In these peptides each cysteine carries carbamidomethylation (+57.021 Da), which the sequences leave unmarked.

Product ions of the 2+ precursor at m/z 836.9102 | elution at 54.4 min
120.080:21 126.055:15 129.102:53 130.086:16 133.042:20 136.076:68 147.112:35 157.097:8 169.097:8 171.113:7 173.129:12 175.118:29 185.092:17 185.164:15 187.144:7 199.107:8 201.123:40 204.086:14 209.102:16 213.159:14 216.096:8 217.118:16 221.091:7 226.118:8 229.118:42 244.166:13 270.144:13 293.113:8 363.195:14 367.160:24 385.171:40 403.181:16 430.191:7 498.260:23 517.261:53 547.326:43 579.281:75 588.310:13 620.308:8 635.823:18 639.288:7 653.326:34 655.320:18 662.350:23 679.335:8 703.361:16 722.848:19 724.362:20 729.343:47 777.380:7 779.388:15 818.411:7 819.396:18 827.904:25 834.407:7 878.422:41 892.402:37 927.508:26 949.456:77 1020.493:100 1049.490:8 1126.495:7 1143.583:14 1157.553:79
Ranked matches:
#1 DISSIHAATDDAISTR, very strong, 99%
Theoretical neutral mass: 1671.8064 Da
Cleavages seen: 13 of 15
Protein match: LisH domain-containing protein (GL50803_002864, A0A644FAB8)
Species: Giardia intestinalis
What each peak is:
120.080 21 unassigned
126.055 15 unassigned
129.102 53 unassigned
130.086 16 unassigned
133.042 20 unassigned
136.076 68 unassigned
147.112 35 unassigned
157.097 8 unassigned
169.097 8 unassigned
171.113 7 unassigned
173.129 12 unassigned
175.118 29 y1
185.092 17 unassigned
185.164 15 unassigned
187.144 7 unassigned
199.107 8 unassigned
201.123 40 a2
204.086 14 unassigned
209.102 16 int(HA)
213.159 14 unassigned
216.096 8 unassigned
217.118 16 unassigned
221.091 7 unassigned
226.118 8 unassigned
229.118 42 b2
244.166 13 unassigned
270.144 13 unassigned
293.113 8 unassigned
363.195 14 y3
367.160 24 unassigned
385.171 40 b4-H2O
403.181 16 b4
430.191 7 unassigned
498.260 23 b5-H2O
517.261 53 unassigned
547.326 43 y5
579.281 75 y11++
588.310 13 unassigned
620.308 8 unassigned
635.823 18 y12++
639.288 7 unassigned
653.326 34 b6
655.320 18 unassigned
662.350 23 y6
679.335 8 y13++
703.361 16 unassigned
722.848 19 y14++
724.362 20 b7
729.343 47 unassigned
777.380 7 y7
779.388 15 y15++
818.411 7 unassigned
819.396 18 unassigned
827.904 25 prec-H2O++
834.407 7 unassigned
878.422 41 y8
892.402 37 unassigned
927.508 26 unassigned
949.456 77 y9
1020.493 100 y10
1049.490 8 unassigned
1126.495 7 b11
1143.583 14 unassigned
1157.553 79 y11

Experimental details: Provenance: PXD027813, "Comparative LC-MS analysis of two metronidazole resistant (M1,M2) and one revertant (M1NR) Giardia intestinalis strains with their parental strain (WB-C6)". This one is from Giardia lamblia ATCC 50803. Sample conditions: material: trophozoite cells; medium: TYI-S-33; strain: WB-C6; genotype: parental, metronidazole sensitive. The protease used was trypsin. Fragmentation by HCD; spectra measured on Q Exactive Plus.